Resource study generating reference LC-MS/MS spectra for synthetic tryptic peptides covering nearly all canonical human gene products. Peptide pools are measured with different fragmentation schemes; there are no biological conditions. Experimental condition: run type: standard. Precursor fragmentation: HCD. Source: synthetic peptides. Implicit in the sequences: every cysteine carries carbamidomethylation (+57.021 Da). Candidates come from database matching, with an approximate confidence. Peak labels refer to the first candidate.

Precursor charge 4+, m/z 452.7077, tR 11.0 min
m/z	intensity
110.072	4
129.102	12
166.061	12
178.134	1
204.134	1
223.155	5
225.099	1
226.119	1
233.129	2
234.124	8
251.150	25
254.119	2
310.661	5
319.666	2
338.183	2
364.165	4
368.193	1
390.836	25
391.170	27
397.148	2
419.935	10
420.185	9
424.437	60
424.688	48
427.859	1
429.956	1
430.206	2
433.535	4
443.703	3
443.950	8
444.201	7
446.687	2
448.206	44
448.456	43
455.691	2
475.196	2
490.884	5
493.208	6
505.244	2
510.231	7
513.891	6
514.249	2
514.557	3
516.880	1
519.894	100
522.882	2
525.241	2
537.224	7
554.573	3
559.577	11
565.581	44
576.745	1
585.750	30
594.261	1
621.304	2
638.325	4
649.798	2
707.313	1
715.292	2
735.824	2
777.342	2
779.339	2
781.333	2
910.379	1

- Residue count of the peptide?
  It has 15 residues.

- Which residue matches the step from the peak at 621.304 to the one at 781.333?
  For a gap of 160.029, the match is cysteine (C) with carbamidomethylation, with residue mass 160.031.

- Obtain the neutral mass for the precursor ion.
  1806.802 Da; that is (m/z − 1.00728) times 4.

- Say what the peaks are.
  - y2+ +GK, 204.134
- y3+ +C, 364.165
- y4+ +E, 493.208
- y5+ +K, 621.304
- y6+ +C, 781.333
- y6++, 391.170
- y7+ +E, 910.379
- y7++, 455.691
- y8++ +Y, 537.224
- y9++ +P, 585.750
- y9+++, 390.836
- y10++ +K, 649.798
- y10+++, 433.535
- y11++ +D, 707.313
- y12++ +G, 735.824
- y12+++, 490.884
- y13++ +S, 779.339
- y13+++, 519.894
- y14+++ +H, 565.581
- y14++++, 424.437
- b2+ +IH, 251.150
- b3+ +S, 338.183
- b5+ +GD, 510.231
- b6+ +K, 638.325
- b6++, 319.666
- b7++ +P, 368.193
- b9++ +YE, 514.249
- b10++ +C, 594.261
- b14+++, 554.573
- y1-H2O+, 129.102
- y4-H2O+, 475.196
- y7-H2O++, 446.687
- y9-H2O++, 576.745
- b6-H2O++, 310.661
- b9-H2O++, 505.244
- a2+, 223.155
- parent-H2O++++, 448.206
- parent-NH3++++, 448.456
- HS internal, 225.099
- HSGD internal, 397.148
- imm(H), 110.072
- y14++++ iso1, 424.688

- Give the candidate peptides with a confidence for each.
  IHSGDKPYECKECGK (confidence 99%)